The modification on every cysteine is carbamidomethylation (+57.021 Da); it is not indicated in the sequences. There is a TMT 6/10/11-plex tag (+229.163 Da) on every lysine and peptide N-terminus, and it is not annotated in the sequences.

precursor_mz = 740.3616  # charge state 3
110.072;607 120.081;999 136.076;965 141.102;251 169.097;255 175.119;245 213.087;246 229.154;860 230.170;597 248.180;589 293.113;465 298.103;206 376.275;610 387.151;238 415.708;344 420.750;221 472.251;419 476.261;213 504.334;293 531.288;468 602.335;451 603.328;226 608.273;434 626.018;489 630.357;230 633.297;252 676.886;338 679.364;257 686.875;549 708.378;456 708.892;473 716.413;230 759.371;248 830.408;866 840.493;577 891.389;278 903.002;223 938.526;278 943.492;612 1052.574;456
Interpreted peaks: 175.119 -> y1+ | 531.288 -> y5+ | 630.357 -> y6+ | 840.493 -> y8+ | 420.750 -> y8++ | 1052.574 -> y10+ | 608.273 -> b3+ | 891.389 -> b6+ | 120.081 -> imm(F) | 230.170 -> tag ion
Best hit: M(ox)ACPEGFEPDPLVVDAAR
P(correct): 90%
Alternative assignments: n/a
Modified residues: oxidation on M1; Formula: C93[13C]4H152N23[15N]O31S2; Share of listed intensity explained: 26%; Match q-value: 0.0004; Source protein: Ornithine carbamoyltransferase (argF, A0ABX6NEA0); Location: 176-193; Measured neutral mass: 2218.063 Da; Order not shown by the fragments: M1-C3, P4-G6, F7-E8, P9-D10, P11-L12, V14-A17

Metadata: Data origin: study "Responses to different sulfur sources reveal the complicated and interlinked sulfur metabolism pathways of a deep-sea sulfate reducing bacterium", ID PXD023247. Organism(s): Oceanidesulfovibrio marinus. Sample conditions: run type: fraction series; strain: CS1; material: cells. Digest: trypsin. Measured on Q Exactive Plus (HCD).